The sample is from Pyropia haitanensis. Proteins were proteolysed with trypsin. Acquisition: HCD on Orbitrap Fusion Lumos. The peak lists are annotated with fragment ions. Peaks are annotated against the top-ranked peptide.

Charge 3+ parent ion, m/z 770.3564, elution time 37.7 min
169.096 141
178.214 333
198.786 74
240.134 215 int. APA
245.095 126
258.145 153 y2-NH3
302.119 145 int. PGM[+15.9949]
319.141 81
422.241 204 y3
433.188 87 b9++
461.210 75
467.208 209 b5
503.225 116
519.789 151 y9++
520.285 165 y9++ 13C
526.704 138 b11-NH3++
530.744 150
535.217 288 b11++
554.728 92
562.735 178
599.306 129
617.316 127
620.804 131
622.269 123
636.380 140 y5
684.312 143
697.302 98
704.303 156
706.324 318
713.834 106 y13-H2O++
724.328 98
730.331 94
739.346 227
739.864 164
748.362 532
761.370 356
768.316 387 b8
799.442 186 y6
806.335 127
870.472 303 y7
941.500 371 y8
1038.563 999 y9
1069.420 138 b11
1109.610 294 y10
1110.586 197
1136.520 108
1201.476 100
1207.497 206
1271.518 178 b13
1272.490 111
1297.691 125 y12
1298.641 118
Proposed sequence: ANSGHPGM[+15.9949]PM[+15.9949]GMAPAAYTLFQK
Confidence: 0.95
Next best: none close
Modifications: oxidation on M8 and oxidation on M10
Calculated monoisotopic mass: 2308.0439 Da
Mass error: +1.5 ppm
Matched intensity: 50%
Backbone bonds with an ion: 12 of 21
From protein: Uncharacterized protein (I4F81_011448, A0ACC3CFC2)
Order not fixed by the main ion series: A1-H5, P6-M8, T18-L19, F20-K22